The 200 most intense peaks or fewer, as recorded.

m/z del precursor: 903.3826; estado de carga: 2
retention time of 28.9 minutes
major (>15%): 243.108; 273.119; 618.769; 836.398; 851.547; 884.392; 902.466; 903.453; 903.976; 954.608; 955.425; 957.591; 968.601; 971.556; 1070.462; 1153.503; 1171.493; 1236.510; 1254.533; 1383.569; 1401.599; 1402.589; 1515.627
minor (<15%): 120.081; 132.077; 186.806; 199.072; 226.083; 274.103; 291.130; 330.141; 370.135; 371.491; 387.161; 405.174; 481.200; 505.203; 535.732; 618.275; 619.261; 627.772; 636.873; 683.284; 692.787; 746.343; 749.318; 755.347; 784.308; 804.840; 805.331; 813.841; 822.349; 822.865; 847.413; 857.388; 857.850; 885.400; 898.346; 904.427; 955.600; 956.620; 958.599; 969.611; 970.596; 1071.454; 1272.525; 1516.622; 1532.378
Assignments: 291.130 y3, 405.174 y4, 505.203 b4, 755.347 b6, 884.392 b7, 955.425 b8, 1070.462 b9, 535.732 b9 2+, 1171.493 b10, 1401.599 b12, 1515.627 b13, 822.349 b14 2+, 273.119 y3-H2O, 274.103 y3-NH3, 387.161 y4-H2O, 1153.503 b10-H2O, 1254.533 b11-H2O, 627.772 b11-H2O 2+, 1383.569 b12-H2O, 692.787 b12-NH3 2+, 749.318 b13-H2O 2+, 813.841 b14-NH3 2+, 243.108 int. NQ, 330.141 int. NQS, 120.081 imm. F, 885.400 b7 isotope, 1516.622 b13 isotope
Call: FDNQIHEADTTENQSG, probability 99%
Bonds covered: 9 of 15 | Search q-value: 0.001 | Taxon: Homo sapiens | Order not shown by the fragments: F1-Q4, I5-H6, T11-E12, S15-G16

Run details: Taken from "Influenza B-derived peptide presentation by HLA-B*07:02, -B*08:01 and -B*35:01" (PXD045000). Material from Homo sapiens was analysed. Sample details: strain: C1R.B*07:02; material: B-lymphoblastoid cells; genotype: transfected with HLA-B*07:02; treatment: uninfected; extract: HLA class I peptides immunopurified with W6/32 antibody; fraction: pool 6. No protease digestion was performed before the peptides were measured. MS/MS acquired on Q Exactive.